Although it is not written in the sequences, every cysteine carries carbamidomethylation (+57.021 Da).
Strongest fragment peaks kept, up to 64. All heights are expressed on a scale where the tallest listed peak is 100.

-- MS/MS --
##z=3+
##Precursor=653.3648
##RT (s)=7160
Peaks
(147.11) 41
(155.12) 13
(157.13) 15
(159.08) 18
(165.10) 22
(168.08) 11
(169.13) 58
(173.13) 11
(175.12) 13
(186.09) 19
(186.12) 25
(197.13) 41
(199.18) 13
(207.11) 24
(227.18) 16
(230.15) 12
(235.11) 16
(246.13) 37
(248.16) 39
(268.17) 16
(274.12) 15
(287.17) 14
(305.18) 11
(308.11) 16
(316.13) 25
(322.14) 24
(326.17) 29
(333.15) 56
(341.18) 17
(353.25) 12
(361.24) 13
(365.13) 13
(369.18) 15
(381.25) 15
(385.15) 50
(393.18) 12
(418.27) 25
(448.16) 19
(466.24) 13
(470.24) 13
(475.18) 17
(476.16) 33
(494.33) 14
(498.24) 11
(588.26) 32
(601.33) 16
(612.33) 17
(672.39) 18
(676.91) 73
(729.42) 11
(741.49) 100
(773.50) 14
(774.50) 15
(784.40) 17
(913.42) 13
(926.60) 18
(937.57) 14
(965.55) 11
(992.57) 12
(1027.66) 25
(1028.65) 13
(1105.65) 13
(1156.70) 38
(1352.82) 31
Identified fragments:
y1	147.11
internal TG	159.08
b2-H2O	168.08
internal PV-CO	169.13
b2	186.09
internal GK	186.12
internal PV	197.13
internal LL-CO	199.18
internal LL	227.18
y2-H2O	230.15
internal CI-CO	246.13
y2	248.16
internal PGL	268.17
internal CI	274.12
internal TGK	287.17
internal FC	308.11
b3-NH3	316.13
internal PVE	326.17
b3	333.15
y3	361.24
internal GFC	365.13
internal PGLL	381.25
internal CIPV	470.24
b4-H2O	475.18
b4-NH3	476.16
internal PGLLL	494.33
b5-H2O	588.26
internal PVETGK	612.33
y13 2+	676.91
y7	741.49
b8-H2O	913.42
y9	926.60
y10	1027.66
y11	1156.70
y13	1352.82
Ranking:
1) QGFCIPVETGKPGLLLTK (confident)
Chemical formula: C89H148N22O25S
Mass error: +1.0 ppm
Share of listed intensity explained: 67%
Protein's organism: Rattus norvegicus
Measured neutral mass: 1957.073 Da
Order taken from the database: Q1-G2, C4-I5, P6-V7, G10-K11, P12-L15

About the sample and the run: The sample material stems from Rattus norvegicus. Liver homogenized in sodium deoxycholate buffer, reduced/alkylated (TCEP, chloroacetamide), trypsin digested, SDB-RPS StageTip cleanup; nanoLC C18 120 min gradient, Q Exactive HF-X DDA top20 HCD positive mode; MaxQuant LFQ. Sample details: strain: Sprague-Dawley; material: liver; treatment: disulfiram; dose: 100 mg/kg body weight; medium: standard diet; time: 12 weeks. The proteins underwent trypsin digestion. Fragmentation was carried out by HCD.